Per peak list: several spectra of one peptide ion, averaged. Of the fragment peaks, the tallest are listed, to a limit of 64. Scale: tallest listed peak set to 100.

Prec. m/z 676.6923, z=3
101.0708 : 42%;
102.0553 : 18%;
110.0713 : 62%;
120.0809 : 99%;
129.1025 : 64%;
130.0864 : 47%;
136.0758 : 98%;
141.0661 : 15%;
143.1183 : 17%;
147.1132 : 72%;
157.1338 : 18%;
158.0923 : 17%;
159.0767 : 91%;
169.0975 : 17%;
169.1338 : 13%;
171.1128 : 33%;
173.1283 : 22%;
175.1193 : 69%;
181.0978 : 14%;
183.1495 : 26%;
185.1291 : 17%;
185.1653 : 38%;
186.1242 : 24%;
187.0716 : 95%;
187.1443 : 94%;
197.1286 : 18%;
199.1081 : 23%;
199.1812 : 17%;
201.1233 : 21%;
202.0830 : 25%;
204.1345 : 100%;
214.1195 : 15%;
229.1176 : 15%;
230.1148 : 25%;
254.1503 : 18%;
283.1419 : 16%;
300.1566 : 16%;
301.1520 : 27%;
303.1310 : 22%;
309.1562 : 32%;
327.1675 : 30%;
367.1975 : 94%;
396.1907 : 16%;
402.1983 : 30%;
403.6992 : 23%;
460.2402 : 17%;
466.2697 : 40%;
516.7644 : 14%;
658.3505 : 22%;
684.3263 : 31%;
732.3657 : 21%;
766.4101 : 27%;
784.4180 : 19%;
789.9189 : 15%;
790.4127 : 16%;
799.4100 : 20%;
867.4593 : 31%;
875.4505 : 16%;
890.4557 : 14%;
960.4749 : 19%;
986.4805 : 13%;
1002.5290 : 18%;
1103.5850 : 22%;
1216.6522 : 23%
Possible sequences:
1. DAIPTQSVLTITSNVVYGK, carrying a sodium ion in place of a proton (+21.982 Da) at an undetermined site (90%)
Species: Escherichia coli
Assigned peaks:
101.0708: immonium Q
129.1025: y1-H2O
130.0864: y1-NH3
136.0758: immonium Y
147.1132: y1
186.1242: y2-H2O
204.1345: y2
283.1419: internal SNV-H2O
301.1520: internal SNV
303.1310: internal TSN
309.1562: internal PTQ-H2O
327.1675: internal PTQ
367.1975: y3
402.1983: internal TSNV
466.2697: y4
766.4101: y7
867.4593: y8

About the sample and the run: Sample from Escherichia coli. Dissociation method: HCD.